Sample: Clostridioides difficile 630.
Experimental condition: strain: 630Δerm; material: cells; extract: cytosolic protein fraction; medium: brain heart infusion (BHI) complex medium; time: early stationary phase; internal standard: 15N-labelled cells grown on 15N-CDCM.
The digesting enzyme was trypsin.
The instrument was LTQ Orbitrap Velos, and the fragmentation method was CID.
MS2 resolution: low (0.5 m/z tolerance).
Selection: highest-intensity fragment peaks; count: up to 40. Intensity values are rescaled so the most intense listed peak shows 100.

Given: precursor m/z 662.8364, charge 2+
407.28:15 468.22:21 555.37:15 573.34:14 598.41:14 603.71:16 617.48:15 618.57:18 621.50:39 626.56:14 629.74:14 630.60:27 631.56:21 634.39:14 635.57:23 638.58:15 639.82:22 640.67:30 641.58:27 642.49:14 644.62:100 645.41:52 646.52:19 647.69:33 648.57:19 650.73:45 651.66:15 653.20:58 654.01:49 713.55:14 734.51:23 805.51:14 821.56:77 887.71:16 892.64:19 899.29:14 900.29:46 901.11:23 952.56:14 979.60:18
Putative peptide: ESESASLDVFLK
Reliability: near certain
Elemental formula: C58H93N13O22 | Mass error: +1.8 ppm | Cleavages seen: 7 of 11 | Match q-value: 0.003 | Protein's organism: Clostridioides difficile | Residues the ladder does not order: S2-E3, D8-V9, F10-K12
Matched peaks: 407.28 = y3; 573.34 = b6-H2O; 598.41 = y11++; 621.50 = y5; 734.51 = y6; 821.56 = y7; 892.64 = y8; 979.60 = y9